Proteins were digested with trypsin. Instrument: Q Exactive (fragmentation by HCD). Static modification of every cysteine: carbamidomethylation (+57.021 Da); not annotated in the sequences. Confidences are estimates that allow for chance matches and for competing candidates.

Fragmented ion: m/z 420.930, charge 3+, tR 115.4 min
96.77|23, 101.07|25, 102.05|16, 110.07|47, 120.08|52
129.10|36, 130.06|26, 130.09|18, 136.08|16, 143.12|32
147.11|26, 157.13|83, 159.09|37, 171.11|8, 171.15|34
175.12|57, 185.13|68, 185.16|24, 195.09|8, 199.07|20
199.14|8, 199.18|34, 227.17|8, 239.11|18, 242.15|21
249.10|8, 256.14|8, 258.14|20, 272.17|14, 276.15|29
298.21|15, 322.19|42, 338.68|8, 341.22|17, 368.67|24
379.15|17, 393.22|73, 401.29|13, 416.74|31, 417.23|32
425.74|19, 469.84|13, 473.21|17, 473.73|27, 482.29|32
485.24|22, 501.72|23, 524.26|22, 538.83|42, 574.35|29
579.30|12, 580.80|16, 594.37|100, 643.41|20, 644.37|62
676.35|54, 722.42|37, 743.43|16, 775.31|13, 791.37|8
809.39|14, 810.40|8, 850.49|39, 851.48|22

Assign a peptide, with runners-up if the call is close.
  LALLQQPRPPK (near certain)

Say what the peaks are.
101.07: immonium Q, 129.10: y_1-18, 130.09: y_1-17, 147.11: y_1, 157.13: a_2, 171.11: y_3^2, 185.13: b_2, 298.21: b_3, 341.22: y_3, 417.23: y_7-17^2, 425.74: y_7^2, 482.29: y_8^2, 538.83: y_9^2, 574.35: y_10^2, 594.37: y_5, 722.42: y_6, 850.49: y_7

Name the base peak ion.
Ion y_5 is the peak at m/z 594.37: the last 5 residues (PRPPK), charge 1+.